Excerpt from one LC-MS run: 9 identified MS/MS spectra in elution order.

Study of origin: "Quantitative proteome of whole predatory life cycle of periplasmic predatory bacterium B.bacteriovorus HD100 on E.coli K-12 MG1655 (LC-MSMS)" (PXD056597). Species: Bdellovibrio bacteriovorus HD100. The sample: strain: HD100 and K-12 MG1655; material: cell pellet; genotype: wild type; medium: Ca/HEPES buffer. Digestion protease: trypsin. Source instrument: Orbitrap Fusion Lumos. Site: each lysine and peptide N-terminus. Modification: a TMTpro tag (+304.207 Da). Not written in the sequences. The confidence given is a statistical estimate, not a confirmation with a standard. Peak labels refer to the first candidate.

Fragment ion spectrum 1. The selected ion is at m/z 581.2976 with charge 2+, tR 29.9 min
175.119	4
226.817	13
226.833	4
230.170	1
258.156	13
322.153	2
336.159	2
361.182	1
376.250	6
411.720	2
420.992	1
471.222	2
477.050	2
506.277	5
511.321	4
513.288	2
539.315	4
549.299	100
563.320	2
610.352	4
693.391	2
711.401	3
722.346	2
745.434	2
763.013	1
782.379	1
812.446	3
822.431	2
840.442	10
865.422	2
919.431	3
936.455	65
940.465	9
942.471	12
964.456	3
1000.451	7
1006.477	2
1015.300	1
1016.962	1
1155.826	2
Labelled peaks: y1 +R = 175.119, y2 +M[Oxidation] = 322.153, b1 +A = 376.250, b2 +Y = 539.315, b3 +A = 610.352, b4 +T = 711.401, b5 +E = 840.442, y2-CH4SO = 258.156, y6-CH4SO = 722.346, b4-H2O = 693.391, b5-H2O = 822.431, a2 = 511.321, a5 = 812.446, prec-CH4SO^2+ = 549.299
Proposed peptide: AYATEM[Oxidation]R 90%

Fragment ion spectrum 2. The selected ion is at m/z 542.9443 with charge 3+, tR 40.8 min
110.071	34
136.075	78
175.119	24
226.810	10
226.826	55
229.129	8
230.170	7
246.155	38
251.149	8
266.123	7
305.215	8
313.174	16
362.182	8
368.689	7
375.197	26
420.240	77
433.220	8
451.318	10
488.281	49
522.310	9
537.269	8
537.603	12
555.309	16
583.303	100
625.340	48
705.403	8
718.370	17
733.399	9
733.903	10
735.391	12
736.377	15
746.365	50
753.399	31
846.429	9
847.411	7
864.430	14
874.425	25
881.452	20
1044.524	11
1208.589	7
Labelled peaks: y1 +R = 175.119, y2 +A = 246.155, y3 +E = 375.197, y4 +L = 488.281, y5 +H = 625.340, y5^2+ = 313.174, y6 +Q = 753.399, y7 +Q = 881.452, y8 +Y = 1044.524, b1 +D = 420.240, b2 +Y = 583.303, b3 +Y = 746.365, b4 +Q = 874.425, y2-NH3 = 229.129, y6-H2O = 735.391, y6-NH3 = 736.377, y6-NH3^2+ = 368.689, y7-NH3 = 864.430, a2 = 555.309, a3 = 718.370, a4 = 846.429, prec-NH3^3+ = 537.269, int. HL = 251.149, int. QH = 266.123, imm. H = 110.071, imm. Y = 136.075, whole tag = 305.215, prec-NH3^3+ isotope = 537.603
Proposed peptide: DYYQQHLEAR 99%

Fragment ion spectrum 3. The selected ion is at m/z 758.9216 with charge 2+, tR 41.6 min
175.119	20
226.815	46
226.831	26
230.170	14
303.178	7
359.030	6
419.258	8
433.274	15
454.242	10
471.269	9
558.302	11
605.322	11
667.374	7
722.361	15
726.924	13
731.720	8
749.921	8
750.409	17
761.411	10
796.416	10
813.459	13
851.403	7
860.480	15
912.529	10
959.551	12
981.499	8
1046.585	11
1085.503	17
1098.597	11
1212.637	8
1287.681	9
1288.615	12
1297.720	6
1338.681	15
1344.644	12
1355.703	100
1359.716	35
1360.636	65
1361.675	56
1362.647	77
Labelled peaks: y1 +R = 175.119, y2 +Q = 303.178, y4 +PA = 471.269, y5 +S = 558.302, y8 +GVV = 813.459, y9 +V = 912.529, y11 +GE = 1098.597, b1 +N = 419.258, b3 +GE = 605.322, b5 +VG = 761.411, b6 +V = 860.480, b7 +V = 959.551, b8 +S = 1046.585, y4-NH3 = 454.242, prec-H2O^2+ = 749.921, prec-NH3^2+ = 750.409
Proposed peptide: NGEVGVVSPAQR 99%
Probable co-eluting peptide: QAYEQGFSQR (2+), giving b3 = 667.374, y6 = 722.361, b4 = 796.416, y7 = 851.403, b6 = 981.499, y9 = 1085.503

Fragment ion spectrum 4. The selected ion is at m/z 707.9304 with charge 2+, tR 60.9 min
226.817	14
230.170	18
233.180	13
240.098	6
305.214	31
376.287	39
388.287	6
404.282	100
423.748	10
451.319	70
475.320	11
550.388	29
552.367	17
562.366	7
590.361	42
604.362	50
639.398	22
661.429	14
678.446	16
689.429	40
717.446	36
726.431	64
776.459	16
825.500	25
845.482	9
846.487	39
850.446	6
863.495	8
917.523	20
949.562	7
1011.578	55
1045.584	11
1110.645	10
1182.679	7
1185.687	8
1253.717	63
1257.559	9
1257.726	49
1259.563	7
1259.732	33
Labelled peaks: y1 +K = 451.319, y2 +T = 552.367, y3 +S = 639.398, y4 +S = 726.431, y5 +V = 825.500, y6 +W = 1011.578, b1 +V = 404.282, b2 +W = 590.361, b3 +V = 689.429, b4 +S = 776.459, b5 +S = 863.495, b5-H2O = 845.482, a1 = 376.287, a2 = 562.366, a3 = 661.429, whole tag = 305.214
Proposed peptide: VWVSSTK 99%
Probable co-eluting peptide: VAEIEAQQGDVQVK (3+), giving b2 = 475.320, y2 = 550.388, b3 = 604.362, y3 = 678.446, b4 = 717.446, b5 = 846.487, b6 = 917.523, y6 = 949.562, b7 = 1045.584

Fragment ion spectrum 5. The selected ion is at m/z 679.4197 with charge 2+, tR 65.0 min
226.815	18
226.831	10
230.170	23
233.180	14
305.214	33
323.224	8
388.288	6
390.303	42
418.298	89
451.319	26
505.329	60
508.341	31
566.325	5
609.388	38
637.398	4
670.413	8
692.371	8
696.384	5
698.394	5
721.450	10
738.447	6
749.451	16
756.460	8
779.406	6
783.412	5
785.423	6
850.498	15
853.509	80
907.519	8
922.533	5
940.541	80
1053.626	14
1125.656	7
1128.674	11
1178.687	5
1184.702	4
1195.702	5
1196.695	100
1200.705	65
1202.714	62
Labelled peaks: y1 +K = 451.319, y2 +G = 508.341, y3 +T = 609.388, y4 +F = 756.460, y5 +P = 853.509, y6 +S = 940.541, b1 +I = 418.298, b2 +S = 505.329, b4 +PF = 749.451, b5 +T = 850.498, b6 +G = 907.519, y4-H2O = 738.447, y6-H2O = 922.533, a1 = 390.303, prec-H2O^2+ = 670.413, whole tag = 305.214
Proposed peptide: ISPFTGK 99%

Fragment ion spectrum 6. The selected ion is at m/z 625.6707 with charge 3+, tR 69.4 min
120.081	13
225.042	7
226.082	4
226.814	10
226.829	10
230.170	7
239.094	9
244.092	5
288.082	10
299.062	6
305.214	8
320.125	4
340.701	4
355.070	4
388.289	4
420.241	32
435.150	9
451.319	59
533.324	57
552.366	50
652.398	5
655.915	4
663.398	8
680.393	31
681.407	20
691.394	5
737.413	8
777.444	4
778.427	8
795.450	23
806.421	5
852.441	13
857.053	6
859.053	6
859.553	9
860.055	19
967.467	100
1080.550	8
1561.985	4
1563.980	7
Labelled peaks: y1 +K = 451.319, y2 +T = 552.366, y3 +E = 681.407, y4 +N = 795.450, b1 +D = 420.241, b2 +I = 533.324, b3 +F = 680.393, b4 +G = 737.413, b5 +D = 852.441, b6 +D = 967.467, b7 +I = 1080.550, y3-H2O = 663.398, y4-H2O = 777.444, y4-NH3 = 778.427, a3 = 652.398, int. NE-H2O = 226.082, int. NE = 244.092, int. GDD = 288.082, int. FGD = 320.125, int. FGDD = 435.150, imm. F = 120.081, whole tag = 305.214
Proposed peptide: DIFGDDINETK 99%

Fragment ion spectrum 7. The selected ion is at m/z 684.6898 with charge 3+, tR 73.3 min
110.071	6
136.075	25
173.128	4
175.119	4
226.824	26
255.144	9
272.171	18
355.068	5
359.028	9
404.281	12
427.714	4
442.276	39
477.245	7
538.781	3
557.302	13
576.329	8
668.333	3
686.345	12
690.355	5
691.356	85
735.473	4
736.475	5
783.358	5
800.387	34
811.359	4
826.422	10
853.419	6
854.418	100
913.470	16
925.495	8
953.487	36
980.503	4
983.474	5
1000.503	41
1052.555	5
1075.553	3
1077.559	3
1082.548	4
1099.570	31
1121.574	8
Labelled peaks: y1 +R = 175.119, y2 +P = 272.171, y4 +GL = 442.276, y5 +D = 557.302, y6 +E = 686.345, y7 +N = 800.387, y8 +L = 913.470, y9 +S = 1000.503, y10 +V = 1099.570, b1 +V = 404.281, b3 +GD = 576.329, b4 +D = 691.356, b5 +Y = 854.418, b6 +V = 953.487, b7 +V = 1052.555, y2-NH3 = 255.144, y6-H2O = 668.333, y7-NH3 = 783.358, y9-NH3 = 983.474, y10-NH3 = 1082.548, b8-H2O = 1121.574, a5 = 826.422, a6 = 925.495, imm. Y = 136.075
Proposed peptide: VGDDYVVSLNEDGLPR 99%

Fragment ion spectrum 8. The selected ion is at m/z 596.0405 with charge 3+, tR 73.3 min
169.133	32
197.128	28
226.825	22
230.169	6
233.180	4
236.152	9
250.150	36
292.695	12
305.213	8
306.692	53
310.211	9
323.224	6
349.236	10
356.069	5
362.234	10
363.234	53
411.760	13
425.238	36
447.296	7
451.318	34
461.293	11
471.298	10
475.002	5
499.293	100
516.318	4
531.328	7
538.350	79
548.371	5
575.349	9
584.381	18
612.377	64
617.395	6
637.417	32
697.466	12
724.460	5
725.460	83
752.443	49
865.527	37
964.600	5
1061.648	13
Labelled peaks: y1 +K = 451.318, y2 +S = 538.350, y3 +V = 637.417, y4 +D = 752.443, y5 +I = 865.527, y6 +V = 964.600, y7 +P = 1061.648, y7^2+ = 531.328, b1 +G = 362.234, b2 +H = 499.293, b2^2+ = 250.150, b3 +L = 612.377, b3^2+ = 306.692, b4 +L = 725.460, b4^2+ = 363.234, b5^2+ +P = 411.760, b6^2+ +V = 461.293, b8^2+ +ID = 575.349, y3-H2O^2+ = 310.211, a2 = 471.298, a3 = 584.381, a4 = 697.466, int. PV-CO = 169.133, int. PV = 197.128, int. PVID = 425.238, whole tag = 305.213
Proposed peptide: GHLLPVIDVSK 99%

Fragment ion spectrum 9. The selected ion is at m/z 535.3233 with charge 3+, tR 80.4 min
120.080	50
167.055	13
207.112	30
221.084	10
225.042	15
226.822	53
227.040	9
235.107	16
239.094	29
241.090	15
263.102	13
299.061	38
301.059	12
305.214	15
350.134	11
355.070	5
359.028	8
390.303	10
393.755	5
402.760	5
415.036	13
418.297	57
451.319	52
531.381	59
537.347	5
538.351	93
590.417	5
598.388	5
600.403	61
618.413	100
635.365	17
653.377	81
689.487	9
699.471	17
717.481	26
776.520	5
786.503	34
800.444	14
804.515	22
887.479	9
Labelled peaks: y1 +K = 451.319, y2 +S = 538.351, y3 +D = 653.377, y4 +F = 800.444, y5 +S = 887.479, b1 +L = 418.297, b2 +L = 531.381, b3 +S = 618.413, b4 +V = 717.481, b5 +S = 804.515, y3-H2O = 635.365, b3-H2O = 600.403, b4-H2O = 699.471, b5-H2O = 786.503, a1 = 390.303, a3 = 590.417, a4 = 689.487, a5 = 776.520, int. SF-CO = 207.112, int. SF = 235.107, int. FD = 263.102, int. SFD = 350.134, imm. F = 120.080, whole tag = 305.214
Proposed peptide: LLSVSFDSK 99%